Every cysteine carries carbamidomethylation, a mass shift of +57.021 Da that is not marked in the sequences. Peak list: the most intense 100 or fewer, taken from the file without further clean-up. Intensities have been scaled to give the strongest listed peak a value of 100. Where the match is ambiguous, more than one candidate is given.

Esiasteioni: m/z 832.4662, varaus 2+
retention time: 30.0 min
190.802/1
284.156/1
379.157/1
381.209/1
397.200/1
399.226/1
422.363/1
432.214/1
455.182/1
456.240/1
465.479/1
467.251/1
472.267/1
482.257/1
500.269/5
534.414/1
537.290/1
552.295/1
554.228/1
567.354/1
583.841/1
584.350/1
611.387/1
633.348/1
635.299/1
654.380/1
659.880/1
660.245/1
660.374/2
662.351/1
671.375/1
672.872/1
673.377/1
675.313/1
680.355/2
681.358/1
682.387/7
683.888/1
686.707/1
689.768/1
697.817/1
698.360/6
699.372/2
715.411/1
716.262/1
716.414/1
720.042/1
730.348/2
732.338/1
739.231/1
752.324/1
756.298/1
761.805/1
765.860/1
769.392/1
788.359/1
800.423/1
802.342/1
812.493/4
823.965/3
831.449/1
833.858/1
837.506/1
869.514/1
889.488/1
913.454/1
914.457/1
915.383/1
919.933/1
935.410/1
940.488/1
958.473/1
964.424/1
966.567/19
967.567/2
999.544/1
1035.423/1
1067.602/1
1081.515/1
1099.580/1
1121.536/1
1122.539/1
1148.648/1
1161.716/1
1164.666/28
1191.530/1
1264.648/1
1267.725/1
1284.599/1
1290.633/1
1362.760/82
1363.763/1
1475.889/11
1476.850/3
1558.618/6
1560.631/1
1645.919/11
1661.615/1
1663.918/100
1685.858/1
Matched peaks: 812.49 y7+, 869.51 y8+ +G, 966.57 y9+ +P, 1067.60 y10+ +T, 1164.67 y11+ +P, 1362.76 y13+ +PT, 399.23 b4+, 500.27 b5+ +T, 698.36 b7+ +PT, 611.39 y5-NH3+, 672.87 y13-H2O++, 673.38 y13-NH3++, 284.16 b3-H2O+, 381.21 b4-H2O+, 482.26 b5-H2O+, 680.36 b7-H2O+, 823.97 parent-NH3++, 1663.92 parent+, 681.36 b7-H2O+ isotope, 967.57 y9+ isotope, 1363.76 y13+ isotope
Possible identities: {"STLPTPTPGPSQVLIR": 0.90}
Calculated monoisotopic mass: 1662.9305 Da
Bonds covered: 7 of 15
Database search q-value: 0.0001
Observed mass: 1662.918 Da

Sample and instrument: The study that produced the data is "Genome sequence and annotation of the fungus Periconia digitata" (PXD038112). Source organism: Periconia digitata. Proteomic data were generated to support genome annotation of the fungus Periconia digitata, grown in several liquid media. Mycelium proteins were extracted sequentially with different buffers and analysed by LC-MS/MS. Protein digestion was performed with trypsin. The measurements were made on timsTOF Pro.